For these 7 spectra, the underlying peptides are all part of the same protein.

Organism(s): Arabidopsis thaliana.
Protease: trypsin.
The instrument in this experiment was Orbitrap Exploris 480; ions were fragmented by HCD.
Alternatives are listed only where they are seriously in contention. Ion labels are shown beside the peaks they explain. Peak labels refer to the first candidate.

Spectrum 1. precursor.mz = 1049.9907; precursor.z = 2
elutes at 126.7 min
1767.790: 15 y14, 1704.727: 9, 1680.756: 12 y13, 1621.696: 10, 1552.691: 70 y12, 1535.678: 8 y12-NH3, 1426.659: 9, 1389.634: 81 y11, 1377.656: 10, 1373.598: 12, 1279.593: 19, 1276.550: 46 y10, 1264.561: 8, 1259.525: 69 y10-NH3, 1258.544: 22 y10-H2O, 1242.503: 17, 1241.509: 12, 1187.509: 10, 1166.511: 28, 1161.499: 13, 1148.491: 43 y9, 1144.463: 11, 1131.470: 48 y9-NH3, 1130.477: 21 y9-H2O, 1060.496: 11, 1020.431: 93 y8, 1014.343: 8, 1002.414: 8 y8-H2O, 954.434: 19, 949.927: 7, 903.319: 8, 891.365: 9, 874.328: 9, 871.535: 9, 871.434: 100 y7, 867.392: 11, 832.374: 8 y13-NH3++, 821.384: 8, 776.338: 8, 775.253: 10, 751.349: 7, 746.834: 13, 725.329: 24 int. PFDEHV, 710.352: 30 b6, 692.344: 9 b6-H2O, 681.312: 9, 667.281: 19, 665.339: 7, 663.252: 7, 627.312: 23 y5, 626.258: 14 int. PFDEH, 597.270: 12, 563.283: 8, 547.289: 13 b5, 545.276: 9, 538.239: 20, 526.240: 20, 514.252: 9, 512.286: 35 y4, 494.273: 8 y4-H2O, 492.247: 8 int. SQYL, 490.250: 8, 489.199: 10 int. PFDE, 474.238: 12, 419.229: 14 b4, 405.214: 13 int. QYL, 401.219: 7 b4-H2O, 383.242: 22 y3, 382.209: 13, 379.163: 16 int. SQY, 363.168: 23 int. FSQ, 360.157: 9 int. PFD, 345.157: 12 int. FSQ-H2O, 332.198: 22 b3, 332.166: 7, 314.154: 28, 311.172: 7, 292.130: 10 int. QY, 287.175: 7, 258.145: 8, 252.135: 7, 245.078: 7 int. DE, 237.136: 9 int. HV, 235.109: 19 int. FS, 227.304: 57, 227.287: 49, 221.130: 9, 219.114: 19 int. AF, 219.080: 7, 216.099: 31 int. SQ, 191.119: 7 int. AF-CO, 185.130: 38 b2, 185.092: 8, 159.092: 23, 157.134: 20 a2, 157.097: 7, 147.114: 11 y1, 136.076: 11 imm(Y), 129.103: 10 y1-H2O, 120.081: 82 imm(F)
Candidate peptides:
1. IAFSQYLQQC(+45.99)PFDEHVK [99%]

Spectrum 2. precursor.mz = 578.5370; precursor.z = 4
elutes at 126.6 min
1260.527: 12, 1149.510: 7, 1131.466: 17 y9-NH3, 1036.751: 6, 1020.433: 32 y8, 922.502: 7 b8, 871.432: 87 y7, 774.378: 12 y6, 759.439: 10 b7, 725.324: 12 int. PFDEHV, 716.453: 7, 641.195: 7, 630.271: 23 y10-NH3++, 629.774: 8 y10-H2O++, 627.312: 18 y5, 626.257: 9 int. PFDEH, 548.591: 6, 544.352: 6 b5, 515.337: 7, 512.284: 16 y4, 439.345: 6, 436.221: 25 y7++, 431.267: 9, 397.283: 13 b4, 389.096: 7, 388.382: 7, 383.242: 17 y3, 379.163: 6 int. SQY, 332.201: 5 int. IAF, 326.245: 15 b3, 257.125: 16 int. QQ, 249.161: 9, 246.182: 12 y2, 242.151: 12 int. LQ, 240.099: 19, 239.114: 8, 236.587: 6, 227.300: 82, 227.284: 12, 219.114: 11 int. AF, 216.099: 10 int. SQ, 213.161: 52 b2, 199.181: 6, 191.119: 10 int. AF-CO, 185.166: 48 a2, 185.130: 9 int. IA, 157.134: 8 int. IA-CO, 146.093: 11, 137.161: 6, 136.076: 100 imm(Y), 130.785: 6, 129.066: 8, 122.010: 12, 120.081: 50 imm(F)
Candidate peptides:
1. VLIAFSQYLQQC(+45.99)PFDEHVK [99%]

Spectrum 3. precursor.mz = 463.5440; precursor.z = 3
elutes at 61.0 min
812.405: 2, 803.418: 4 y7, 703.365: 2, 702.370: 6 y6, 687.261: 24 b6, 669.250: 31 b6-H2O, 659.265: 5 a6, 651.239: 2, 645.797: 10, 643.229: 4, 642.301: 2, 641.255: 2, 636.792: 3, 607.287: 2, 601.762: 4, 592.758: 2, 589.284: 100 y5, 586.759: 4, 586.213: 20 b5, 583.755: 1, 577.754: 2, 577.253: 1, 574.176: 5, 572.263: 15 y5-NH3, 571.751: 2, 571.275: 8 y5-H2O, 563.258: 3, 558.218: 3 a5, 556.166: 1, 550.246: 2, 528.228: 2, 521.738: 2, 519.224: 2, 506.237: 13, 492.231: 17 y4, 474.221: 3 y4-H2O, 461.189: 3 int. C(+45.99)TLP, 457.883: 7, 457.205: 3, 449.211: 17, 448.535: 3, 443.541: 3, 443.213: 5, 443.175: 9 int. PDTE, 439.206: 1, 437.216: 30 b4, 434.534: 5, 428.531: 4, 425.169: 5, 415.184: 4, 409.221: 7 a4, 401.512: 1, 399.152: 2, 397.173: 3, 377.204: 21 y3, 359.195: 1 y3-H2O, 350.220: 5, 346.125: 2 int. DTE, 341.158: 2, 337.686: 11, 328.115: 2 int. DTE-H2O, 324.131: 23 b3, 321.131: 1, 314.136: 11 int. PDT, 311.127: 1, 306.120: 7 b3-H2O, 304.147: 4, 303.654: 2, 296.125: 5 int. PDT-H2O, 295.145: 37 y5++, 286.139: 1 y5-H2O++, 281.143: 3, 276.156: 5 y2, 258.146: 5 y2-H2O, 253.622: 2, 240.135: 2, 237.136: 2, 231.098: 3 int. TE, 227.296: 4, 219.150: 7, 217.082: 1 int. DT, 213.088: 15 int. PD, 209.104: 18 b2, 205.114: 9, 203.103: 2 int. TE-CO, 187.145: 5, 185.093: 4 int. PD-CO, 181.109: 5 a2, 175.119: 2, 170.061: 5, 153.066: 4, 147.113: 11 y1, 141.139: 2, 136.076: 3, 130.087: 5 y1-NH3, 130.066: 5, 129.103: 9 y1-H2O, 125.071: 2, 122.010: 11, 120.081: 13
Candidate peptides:
1. HADIC(+45.99)TLPDTEK [99%]

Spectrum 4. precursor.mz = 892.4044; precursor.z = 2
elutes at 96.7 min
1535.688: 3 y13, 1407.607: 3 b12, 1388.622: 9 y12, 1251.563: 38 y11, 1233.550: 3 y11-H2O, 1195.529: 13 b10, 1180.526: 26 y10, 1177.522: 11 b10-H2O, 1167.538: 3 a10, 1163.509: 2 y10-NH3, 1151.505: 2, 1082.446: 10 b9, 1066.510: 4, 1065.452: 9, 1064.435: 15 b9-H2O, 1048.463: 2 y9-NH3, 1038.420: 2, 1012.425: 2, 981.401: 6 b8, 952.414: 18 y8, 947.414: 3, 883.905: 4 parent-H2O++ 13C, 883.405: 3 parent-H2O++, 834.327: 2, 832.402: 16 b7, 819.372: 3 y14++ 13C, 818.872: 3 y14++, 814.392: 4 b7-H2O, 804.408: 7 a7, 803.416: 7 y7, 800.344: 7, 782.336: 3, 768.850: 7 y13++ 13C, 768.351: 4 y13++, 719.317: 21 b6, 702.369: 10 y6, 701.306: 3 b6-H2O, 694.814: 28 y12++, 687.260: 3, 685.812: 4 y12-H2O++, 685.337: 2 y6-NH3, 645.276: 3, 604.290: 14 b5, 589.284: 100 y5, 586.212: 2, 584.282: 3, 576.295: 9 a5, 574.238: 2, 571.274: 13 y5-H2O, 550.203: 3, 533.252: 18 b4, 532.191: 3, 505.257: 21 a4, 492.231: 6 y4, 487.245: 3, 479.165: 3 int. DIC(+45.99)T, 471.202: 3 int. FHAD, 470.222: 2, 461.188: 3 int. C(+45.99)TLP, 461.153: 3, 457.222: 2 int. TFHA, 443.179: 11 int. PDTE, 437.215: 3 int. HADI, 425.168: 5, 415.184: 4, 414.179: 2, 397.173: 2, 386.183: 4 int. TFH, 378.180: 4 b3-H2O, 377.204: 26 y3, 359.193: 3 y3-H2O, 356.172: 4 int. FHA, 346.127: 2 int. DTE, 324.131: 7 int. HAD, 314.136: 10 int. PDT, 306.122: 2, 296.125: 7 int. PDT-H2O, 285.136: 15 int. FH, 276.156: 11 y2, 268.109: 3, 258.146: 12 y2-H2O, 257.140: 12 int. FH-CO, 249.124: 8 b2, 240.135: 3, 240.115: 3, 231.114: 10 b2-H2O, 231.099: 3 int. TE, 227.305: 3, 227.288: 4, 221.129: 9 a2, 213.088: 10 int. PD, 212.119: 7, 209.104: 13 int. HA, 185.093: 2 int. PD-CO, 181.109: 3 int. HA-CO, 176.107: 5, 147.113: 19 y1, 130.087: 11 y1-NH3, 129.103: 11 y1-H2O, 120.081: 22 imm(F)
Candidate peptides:
1. FTFHADIC(+45.99)TLPDTEK [99%]

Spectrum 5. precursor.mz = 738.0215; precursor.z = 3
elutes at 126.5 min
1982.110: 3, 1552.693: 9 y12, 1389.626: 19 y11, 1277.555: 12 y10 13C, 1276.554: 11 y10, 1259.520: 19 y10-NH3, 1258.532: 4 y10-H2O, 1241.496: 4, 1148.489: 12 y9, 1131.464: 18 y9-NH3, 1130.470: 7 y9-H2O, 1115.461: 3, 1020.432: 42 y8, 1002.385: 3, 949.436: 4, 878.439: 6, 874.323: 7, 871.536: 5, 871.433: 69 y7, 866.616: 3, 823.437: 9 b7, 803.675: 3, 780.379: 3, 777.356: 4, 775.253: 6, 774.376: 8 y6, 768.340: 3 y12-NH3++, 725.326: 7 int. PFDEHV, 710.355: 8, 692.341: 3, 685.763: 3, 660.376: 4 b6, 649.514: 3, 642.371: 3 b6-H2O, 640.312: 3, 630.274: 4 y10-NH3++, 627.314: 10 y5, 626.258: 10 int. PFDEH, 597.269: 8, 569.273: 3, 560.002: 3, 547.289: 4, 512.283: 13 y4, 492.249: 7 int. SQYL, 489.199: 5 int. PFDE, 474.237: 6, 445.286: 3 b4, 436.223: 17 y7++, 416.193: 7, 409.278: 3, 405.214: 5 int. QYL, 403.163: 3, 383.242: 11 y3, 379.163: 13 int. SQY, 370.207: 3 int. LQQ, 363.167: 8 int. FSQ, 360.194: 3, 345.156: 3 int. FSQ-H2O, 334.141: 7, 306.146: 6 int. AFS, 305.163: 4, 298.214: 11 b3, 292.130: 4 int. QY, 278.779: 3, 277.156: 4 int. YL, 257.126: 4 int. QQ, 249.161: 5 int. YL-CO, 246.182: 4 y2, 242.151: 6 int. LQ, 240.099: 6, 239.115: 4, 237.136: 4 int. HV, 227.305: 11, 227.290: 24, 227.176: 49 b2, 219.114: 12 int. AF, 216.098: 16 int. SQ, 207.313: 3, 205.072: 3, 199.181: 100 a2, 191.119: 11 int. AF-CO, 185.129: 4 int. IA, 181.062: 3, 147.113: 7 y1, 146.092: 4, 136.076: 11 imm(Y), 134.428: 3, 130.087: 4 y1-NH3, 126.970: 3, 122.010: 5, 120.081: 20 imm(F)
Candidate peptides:
1. LIAFSQYLQQC(+45.99)PFDEHVK [99%]

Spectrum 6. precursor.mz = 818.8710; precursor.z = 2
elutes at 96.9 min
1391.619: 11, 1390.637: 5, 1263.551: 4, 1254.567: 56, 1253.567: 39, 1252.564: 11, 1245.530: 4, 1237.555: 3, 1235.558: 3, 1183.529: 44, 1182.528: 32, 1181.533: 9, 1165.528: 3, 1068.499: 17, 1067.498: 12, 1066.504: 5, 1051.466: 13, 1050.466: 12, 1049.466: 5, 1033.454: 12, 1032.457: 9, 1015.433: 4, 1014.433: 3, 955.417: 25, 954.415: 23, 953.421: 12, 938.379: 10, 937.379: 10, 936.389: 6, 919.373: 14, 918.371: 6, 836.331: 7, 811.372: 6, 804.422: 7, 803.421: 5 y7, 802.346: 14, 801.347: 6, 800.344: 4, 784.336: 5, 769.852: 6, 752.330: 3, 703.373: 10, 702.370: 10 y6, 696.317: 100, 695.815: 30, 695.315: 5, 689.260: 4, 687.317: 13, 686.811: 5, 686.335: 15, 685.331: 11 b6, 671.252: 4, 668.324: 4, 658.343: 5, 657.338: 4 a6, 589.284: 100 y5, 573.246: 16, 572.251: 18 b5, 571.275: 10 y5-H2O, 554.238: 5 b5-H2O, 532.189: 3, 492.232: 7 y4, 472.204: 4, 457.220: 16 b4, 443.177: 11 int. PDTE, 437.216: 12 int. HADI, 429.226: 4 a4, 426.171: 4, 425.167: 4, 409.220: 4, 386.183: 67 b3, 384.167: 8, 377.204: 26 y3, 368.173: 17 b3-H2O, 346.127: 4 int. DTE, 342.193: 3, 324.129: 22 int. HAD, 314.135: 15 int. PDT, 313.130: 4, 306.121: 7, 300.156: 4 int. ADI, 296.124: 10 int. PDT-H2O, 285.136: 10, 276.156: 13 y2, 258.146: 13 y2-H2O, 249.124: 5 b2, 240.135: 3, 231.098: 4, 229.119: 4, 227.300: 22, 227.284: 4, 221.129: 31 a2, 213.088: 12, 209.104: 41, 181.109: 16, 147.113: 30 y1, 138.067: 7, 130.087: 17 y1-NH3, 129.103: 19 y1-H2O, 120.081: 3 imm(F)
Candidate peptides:
1. TFHADIC(+45.99)TLPDTEK [99%]

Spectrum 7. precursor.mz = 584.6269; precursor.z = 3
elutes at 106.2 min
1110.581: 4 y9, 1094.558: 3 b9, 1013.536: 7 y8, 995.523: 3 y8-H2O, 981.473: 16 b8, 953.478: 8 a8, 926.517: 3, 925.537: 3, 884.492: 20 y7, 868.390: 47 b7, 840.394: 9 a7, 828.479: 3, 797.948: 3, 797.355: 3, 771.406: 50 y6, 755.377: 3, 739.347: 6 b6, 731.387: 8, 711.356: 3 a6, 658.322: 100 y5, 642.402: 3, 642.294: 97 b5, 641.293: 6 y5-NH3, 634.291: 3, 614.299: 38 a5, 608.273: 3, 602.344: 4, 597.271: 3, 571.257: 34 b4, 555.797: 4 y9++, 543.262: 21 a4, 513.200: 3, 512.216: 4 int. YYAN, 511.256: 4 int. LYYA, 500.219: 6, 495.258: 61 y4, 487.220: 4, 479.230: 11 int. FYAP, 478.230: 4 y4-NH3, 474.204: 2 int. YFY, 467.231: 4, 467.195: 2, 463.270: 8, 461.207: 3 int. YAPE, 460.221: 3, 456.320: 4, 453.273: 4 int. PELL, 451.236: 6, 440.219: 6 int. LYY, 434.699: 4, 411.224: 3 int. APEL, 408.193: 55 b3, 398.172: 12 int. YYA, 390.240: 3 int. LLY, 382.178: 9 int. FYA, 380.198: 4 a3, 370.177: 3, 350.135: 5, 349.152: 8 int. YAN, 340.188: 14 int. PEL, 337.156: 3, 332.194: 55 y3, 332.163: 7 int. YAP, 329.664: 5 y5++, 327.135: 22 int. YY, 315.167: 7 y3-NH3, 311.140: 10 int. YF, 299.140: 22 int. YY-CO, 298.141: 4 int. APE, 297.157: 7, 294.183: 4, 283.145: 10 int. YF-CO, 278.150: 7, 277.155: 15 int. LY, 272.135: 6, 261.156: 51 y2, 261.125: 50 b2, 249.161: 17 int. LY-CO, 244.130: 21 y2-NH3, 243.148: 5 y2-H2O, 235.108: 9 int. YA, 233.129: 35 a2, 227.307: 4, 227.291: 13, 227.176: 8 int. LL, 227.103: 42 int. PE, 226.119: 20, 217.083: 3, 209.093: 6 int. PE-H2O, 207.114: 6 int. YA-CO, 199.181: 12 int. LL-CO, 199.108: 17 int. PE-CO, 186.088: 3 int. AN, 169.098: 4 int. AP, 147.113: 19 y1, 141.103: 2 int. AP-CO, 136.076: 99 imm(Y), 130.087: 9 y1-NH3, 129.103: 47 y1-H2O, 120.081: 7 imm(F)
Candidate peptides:
1. PYFYAPELLYYANK [99%]

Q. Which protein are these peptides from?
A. Albumin (ALB, P02769, Bos taurus).

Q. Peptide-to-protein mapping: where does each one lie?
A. VLIAFSQYLQQCPFDEHVK (47-65), LIAFSQYLQQCPFDEHVK (48-65), IAFSQYLQQCPFDEHVK (49-65), PYFYAPELLYYANK (170-183), FTFHADICTLPDTEK (530-544), TFHADICTLPDTEK (531-544), HADICTLPDTEK (533-544).

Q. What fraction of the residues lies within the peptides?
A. The covered part amounts to 48 of 607 residues (8%).